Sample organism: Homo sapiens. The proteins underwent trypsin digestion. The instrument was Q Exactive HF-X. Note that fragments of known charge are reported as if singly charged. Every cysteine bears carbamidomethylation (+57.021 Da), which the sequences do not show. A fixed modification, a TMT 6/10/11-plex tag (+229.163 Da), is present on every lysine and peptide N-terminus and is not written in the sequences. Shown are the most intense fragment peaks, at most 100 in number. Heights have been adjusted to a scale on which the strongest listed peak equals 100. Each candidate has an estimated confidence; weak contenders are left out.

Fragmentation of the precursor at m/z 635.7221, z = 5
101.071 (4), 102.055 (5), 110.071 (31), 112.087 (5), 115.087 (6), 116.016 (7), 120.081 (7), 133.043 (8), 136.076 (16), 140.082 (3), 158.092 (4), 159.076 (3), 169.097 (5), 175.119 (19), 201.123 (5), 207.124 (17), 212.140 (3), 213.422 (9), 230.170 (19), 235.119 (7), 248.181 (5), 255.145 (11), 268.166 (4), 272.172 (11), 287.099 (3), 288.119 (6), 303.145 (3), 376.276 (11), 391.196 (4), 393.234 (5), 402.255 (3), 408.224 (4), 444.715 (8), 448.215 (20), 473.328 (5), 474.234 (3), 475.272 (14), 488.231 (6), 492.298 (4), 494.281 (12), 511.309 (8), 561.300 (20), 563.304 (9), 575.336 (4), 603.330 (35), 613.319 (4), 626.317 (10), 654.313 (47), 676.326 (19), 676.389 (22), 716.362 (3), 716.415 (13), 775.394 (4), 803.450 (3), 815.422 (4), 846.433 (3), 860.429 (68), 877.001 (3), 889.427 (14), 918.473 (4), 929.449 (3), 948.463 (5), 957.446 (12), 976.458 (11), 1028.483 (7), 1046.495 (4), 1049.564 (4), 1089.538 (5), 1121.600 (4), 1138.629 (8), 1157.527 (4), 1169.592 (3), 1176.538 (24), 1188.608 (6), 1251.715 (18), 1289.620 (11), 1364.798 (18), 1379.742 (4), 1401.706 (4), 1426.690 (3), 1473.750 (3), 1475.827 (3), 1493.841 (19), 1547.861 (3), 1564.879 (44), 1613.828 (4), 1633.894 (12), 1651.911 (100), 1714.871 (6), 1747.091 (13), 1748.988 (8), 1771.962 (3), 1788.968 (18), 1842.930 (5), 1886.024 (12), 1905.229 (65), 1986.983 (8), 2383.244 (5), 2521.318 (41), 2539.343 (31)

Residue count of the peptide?
Peptide length = 31 residues.

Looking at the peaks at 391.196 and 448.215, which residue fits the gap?
Between the peaks lies a gap of 57.019, matching glycine (G), for which the residue mass is 57.021.

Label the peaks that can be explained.
ion	m/z
y1	175.119
y3	391.196
y4	448.215
y5	561.300
y6	676.326
y7	775.394
y8	846.433
y16	1613.828
y17	1714.871
y19	1842.930
y21	1986.983
b3	475.272
b4	603.330
b5	716.415
b6	803.450
b7	918.473
b9	1089.538
b10	1188.608
y1-NH3	158.092
a4	575.336
immonium Q	101.071
immonium E	102.055
immonium R-NH3	112.087
cleaved tag	230.170

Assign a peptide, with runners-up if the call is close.
SSAQLSDGNVGSGATGSRPEGLAAVDIGSER
Match probability: 0.99
Competing matches: -

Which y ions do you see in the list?
y1, y3, y4, y5, y6, y7, y8, y16, y17, y19 and y21.

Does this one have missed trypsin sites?
Missed cleavages: none.

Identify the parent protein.
Zinc finger protein 185 (ZNF185, O15231), residues 341 to 371.

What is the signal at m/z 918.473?
You are looking at b7 at m/z 918.473, which corresponds to the first 7 residues (SSAQLSD), charge 1+.